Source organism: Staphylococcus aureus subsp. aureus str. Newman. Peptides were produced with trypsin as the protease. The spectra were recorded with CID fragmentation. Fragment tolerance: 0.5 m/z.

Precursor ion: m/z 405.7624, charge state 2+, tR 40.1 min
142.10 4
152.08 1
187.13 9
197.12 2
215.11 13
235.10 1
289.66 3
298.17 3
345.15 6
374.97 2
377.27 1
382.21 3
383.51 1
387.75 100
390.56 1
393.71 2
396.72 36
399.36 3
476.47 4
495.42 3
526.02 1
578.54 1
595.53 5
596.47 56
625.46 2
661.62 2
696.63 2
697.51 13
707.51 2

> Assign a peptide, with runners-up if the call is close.
#1 ITTIGGIK(+8) (near certain, 99%)

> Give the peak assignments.
a2 (187.13), b2 (215.11), b3-H2O (298.17), y4 (382.21), precursor-H2O++ (396.72), y5 (495.42), y6 (596.47), y7 (697.51)

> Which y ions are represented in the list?
y4, y5, y6 and y7.

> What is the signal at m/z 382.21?
It is y4 at m/z 382.21: the last 4 residues (GGIK), charge 1+.